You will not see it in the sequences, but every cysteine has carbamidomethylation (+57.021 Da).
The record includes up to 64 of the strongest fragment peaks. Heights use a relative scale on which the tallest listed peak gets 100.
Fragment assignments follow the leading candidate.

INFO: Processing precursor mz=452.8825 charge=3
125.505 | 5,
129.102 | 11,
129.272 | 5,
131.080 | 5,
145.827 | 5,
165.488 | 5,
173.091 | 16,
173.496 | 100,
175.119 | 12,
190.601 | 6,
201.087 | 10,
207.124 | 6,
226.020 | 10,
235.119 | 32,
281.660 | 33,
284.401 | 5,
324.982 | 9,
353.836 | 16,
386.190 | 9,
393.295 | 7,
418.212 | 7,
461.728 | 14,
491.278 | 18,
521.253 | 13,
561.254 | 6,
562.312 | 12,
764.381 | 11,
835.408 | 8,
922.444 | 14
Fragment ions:
281.660 → y5++
235.119 → PH internal
491.278 → y4+
173.091 → a2+
353.836 → y10+++
922.444 → y9+
461.728 → y9++
521.253 → y10-H2O++
175.119 → y1+
562.312 → y5+
764.381 → y7+
201.087 → b2+
386.190 → y11+++
835.408 → y8+
418.212 → y8++
207.124 → PH-CO internal
Shortlist:
  AEPHSASDAGMKR 99%
PTMs: none
Elemental formula: C54H89N19O20S
Backbone bonds with an ion: 8 of 12
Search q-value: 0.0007
Protein match: Lysophosphatidylserine lipase ABHD12 (Abhd12, Q99LR1)
Position in protein: 48-60
Species: Mus musculus
Neutral mass: 1355.626 Da
Residues the ladder does not order: A1-E2, S7-D8, G10-K12

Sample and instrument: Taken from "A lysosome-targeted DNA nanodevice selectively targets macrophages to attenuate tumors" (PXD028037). organism=Mus musculus. Digest: trypsin. Spectra were recorded on Orbitrap Fusion Lumos using HCD fragmentation.